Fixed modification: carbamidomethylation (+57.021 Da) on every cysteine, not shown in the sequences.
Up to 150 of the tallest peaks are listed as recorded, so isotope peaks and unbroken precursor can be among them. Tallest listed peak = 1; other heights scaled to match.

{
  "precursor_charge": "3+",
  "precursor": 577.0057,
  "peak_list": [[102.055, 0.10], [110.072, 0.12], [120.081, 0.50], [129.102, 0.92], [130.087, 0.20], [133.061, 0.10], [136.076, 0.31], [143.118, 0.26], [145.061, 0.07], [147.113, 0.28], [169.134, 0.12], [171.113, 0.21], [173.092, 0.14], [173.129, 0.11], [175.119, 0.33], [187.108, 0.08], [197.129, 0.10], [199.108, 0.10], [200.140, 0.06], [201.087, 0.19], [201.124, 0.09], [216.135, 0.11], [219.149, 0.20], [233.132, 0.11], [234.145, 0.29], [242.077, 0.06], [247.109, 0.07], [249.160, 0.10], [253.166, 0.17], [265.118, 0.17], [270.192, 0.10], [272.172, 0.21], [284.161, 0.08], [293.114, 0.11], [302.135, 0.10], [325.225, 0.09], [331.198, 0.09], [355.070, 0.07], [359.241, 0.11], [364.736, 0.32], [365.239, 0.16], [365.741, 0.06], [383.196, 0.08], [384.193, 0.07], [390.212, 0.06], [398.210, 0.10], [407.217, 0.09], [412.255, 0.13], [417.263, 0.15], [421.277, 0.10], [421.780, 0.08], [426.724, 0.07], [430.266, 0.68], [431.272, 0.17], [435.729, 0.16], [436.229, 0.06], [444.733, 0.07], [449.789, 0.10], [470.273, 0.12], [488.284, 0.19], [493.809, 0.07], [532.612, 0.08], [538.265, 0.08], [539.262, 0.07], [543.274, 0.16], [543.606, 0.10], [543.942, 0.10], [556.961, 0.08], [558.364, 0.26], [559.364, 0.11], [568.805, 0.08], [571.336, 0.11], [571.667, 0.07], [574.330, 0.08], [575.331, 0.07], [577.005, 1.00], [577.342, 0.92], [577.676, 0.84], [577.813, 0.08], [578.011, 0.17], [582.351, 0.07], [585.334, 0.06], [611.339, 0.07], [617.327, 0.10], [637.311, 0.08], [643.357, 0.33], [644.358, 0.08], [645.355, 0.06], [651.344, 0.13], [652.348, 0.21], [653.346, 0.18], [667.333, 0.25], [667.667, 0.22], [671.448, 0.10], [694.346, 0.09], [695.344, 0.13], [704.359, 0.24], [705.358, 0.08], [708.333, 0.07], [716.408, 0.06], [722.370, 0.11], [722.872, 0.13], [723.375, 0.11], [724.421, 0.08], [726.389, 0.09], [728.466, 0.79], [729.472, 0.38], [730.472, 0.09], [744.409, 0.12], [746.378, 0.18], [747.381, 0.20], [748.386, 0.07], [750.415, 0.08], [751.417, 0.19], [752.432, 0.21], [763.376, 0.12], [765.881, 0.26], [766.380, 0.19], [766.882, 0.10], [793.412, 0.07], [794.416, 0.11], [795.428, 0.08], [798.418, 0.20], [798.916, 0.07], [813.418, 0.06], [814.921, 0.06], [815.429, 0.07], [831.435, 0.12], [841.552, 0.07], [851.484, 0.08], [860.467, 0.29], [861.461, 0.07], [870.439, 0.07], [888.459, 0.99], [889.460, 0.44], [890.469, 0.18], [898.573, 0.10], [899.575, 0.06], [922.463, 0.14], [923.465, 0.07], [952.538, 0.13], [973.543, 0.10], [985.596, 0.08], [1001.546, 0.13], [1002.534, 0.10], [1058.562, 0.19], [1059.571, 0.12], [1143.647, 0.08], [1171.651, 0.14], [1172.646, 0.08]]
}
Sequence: IRFPETSGIGIKPVSK (near certain)
PTMs: none
Formula: C79H133N21O22
Calculated monoisotopic mass: 1727.9934 Da
Backbone bonds with an ion: 12 of 15
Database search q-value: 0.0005
Source protein: Isocitrate dehydrogenase [NADP] (icd, A0AAW9D094)
Protein's organism: Burkholderia thailandensis
Peaks accounted for:
| m/z | ion |
|---|---|
| 102.055 | imm E |
| 120.081 | imm F |
| 129.102 | y1-H2O |
| 130.087 | y1-NH3 |
| 143.118 | int. GI-CO |
| 145.061 | int. SG |
| 147.113 | y1 |
| 169.134 | int. PV-CO |
| 171.113 | int. GI |
| 187.108 | int. VS |
| 197.129 | int. PV |
| 216.135 | y2-H2O |
| 234.145 | y2 |
| 253.166 | b2-NH3 |
| 270.192 | b2 |
| 284.161 | int. PVS |
| 325.225 | int. KPV |
| 364.736 | y7++ |
| 365.239 | y7++ M+1 |
| 365.741 | y7++ M+2 |
| 407.217 | b7-H2O++ |
| 412.255 | y4-H2O |
| 417.263 | b3 |
| 421.277 | y8++ |
| 421.780 | y8++ M+1 |
| 430.266 | y4 |
| 431.272 | y4 M+1 |
| 435.729 | b8-H2O++ |
| 436.229 | b8-H2O++ M+1 |
| 444.733 | b8++ |
| 449.789 | y9++ |
| 558.364 | y5 |
| 559.364 | y5 M+1 |
| 571.336 | precursor-NH3+++ |
| 571.667 | precursor-NH3+++ M+1 |
| 577.005 | precursor+++ |
| 577.342 | precursor+++ M+1 |
| 577.676 | precursor+++ M+2 |
| 578.011 | precursor+++ M+3 |
| 643.357 | b5 |
| 644.358 | b5 M+1 |
| 671.448 | y6 |
| 716.408 | a6 |
| 726.389 | b6-H2O |
| 728.466 | y7 |
| 729.472 | y7 M+1 |
| 730.472 | y7 M+2 |
| 744.409 | b6 |
| 813.418 | b7-H2O |
| 831.435 | b7 |
| 841.552 | y8 |
| 860.467 | a8 |
| 870.439 | b8-H2O |
| 888.459 | b8 |
| 889.460 | b8 M+1 |
| 890.469 | b8 M+2 |
| 898.573 | y9 |
| 899.575 | y9 M+1 |
| 973.543 | a9 |
| 985.596 | y10 |
| 1001.546 | b9 |
| 1058.562 | b10 |
| 1059.571 | b10 M+1 |
| 1143.647 | a11 |
| 1171.651 | b11 |
| 1172.646 | b11 M+1 |

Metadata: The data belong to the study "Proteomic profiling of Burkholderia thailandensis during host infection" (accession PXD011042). Organisms in this study: Homo sapiens and Burkholderia thailandensis. The study applies BONCAT labelling (azidonorleucine incorporated through an engineered methionyl-tRNA synthetase, then biotin click chemistry and streptavidin enrichment) to Burkholderia thailandensis. It profiles the bacterial proteome during infection of A549 human lung epithelial cells and compares it with bacterial monoculture in LB. Input lysates and enriched eluates were analysed, with three biological replicates per condition for the quantitative comparison. Cleavage enzyme: trypsin. Instrument used: Q Exactive.